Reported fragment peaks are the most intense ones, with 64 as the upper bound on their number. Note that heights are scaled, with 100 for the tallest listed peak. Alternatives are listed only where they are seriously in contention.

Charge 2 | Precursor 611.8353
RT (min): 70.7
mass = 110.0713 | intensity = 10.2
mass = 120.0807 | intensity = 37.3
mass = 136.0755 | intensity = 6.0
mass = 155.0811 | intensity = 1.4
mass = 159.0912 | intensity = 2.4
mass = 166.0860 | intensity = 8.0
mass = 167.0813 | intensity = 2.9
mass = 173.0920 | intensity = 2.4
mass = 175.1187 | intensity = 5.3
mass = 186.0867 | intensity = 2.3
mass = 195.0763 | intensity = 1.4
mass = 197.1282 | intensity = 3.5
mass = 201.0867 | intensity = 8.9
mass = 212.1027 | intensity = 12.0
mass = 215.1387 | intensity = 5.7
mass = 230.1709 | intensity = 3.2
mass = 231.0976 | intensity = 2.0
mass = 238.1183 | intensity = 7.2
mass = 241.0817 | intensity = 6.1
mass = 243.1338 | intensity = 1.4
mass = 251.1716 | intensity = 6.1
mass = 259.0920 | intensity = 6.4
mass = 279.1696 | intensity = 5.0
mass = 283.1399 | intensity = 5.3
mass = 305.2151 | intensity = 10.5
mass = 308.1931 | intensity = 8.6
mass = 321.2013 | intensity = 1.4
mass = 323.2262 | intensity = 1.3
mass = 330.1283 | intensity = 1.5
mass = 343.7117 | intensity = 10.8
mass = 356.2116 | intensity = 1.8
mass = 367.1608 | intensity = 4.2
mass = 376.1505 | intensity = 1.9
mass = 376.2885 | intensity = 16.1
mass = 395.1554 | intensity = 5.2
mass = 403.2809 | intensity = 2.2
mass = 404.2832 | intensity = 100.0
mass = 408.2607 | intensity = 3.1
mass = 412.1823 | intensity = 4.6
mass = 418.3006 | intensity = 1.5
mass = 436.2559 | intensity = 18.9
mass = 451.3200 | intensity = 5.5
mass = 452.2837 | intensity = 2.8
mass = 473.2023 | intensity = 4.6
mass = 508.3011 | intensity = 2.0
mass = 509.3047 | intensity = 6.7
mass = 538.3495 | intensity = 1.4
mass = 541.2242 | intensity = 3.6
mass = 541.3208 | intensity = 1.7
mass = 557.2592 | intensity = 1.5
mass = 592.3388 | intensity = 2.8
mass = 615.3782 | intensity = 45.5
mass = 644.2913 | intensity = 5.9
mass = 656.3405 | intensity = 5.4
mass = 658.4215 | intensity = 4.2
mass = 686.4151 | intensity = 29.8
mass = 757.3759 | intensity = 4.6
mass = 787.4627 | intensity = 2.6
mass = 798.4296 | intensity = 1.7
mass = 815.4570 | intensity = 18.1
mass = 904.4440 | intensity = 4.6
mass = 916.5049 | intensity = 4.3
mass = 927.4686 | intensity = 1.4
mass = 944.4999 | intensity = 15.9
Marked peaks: imm F = 120.0807, y1 = 166.0860, int(AE-CO) = 173.0920, int(NA) = 186.0867, int(AE) = 201.0867, int(PN) = 212.1027, int(EI-CO) = 215.1387, int(EE-CO) = 231.0976, int(EE-H2O) = 241.0817, int(EI) = 243.1338, int(EE) = 259.0920, y2 = 279.1696, int(PNA) = 283.1399, whole tag = 305.2151, int(AEE) = 330.1283, a1 = 376.2885, b1 = 404.2832, int(PNAE) = 412.1823, int(PNAEE) = 541.2242, b3 = 615.3782, a4 = 658.4215, b4 = 686.4151, a5 = 787.4627, b5-NH3 = 798.4296, b5 = 815.4570, a6 = 916.5049, b6-NH3 = 927.4686, b6 = 944.4999
Leading candidate: (tmtpro)-VPNAEEIF (prob. 0.98)
Modifications: a TMTpro tag on the N-terminus
Elemental formula: C50[13C]7H88N10[15N]2O17
Monoisotopic mass: 1221.6566 Da
Error: -0.4 ppm
Explained intensity: 69%
From protein: Threonine--tRNA ligase, mitochondrial (TARS2, Q9BW92)
Protein's organism: Homo sapiens
Neutral mass: 1221.656 Da

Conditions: Derived from Homo sapiens. Experimental condition: material: cells. Proteolytic enzyme: trypsin. Precursor fragmentation: HCD.